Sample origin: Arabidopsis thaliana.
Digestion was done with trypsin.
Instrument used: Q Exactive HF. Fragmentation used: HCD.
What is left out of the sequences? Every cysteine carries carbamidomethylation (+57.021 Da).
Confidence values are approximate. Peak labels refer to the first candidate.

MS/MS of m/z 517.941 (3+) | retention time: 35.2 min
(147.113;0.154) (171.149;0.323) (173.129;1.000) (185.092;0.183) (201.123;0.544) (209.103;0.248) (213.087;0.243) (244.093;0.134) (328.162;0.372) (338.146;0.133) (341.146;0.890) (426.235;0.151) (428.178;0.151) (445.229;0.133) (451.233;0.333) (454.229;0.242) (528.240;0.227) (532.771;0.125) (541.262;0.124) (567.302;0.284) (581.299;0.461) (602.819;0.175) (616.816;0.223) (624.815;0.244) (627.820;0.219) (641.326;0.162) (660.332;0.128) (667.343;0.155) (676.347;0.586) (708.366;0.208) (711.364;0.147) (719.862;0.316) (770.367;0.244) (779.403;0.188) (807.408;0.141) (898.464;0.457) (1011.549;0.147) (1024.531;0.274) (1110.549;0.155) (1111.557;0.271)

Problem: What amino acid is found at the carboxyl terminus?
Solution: T, that is, threonine.

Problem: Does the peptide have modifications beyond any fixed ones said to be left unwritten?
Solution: No modification to report.

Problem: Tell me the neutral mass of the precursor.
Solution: Result 1550.801 Da; calc: (m/z − 1.00728) × 3.

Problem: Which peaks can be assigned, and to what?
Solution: y_3 +HAT = 328.162, y_5 +AE = 528.240, y_6 +L = 641.326, y_7 +E = 770.367, y_8 +K = 898.464, y_9 +I = 1011.549, y_11 2+ +DQ = 627.820, y_12 2+ +P = 676.347, y_12 3+ = 451.233, y_13 2+ +S = 719.862, b_2 +IS = 201.123, b_5 +PDQ = 541.262, y_12-H2O 2+ = 667.343, b_13-NH3 2+ = 708.366, a_2 = 173.129, int. SP = 185.092, int. HA = 209.103, int. PD = 213.087, int. DQ = 244.093, int. AEH = 338.146, int. PDQ = 341.146, int. SPDQ = 428.178, int. PDQI = 454.229, int. PDQIKE = 711.364

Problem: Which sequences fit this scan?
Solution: ISPDQIKELAEHAT [0.99]